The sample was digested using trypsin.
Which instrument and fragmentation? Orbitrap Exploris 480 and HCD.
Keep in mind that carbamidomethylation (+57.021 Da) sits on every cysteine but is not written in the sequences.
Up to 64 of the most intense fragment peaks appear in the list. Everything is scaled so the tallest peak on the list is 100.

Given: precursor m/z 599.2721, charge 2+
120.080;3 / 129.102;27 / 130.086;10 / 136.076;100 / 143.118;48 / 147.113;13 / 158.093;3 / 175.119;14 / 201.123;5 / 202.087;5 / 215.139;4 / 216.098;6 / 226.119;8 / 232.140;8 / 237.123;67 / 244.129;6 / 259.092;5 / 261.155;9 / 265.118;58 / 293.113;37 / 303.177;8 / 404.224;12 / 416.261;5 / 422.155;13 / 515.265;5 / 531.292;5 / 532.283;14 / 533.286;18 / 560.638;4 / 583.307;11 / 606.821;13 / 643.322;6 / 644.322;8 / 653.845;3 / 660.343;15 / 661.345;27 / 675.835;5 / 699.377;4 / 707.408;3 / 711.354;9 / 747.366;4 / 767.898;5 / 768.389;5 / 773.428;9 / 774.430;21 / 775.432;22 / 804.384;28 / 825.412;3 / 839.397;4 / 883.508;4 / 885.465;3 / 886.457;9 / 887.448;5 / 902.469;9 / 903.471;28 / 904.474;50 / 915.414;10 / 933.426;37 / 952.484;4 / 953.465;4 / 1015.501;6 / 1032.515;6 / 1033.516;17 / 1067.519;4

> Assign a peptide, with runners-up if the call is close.
TYEGTN[+0.9840]DIQR (confidence 98%)

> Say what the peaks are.
mz,ion
175.119,y1
303.177,y2
416.261,y3
531.292,y4
747.366,y6
804.384,y7
933.426,y8
265.118,b2
158.093,y1-NH3
915.414,y8-H2O
237.123,a2
136.076,imm Y

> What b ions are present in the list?
b2.

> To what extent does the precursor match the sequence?
m/z calculated: 599.2727. Resulting error: -1.1 ppm.

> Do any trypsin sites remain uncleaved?
No missed cleavages.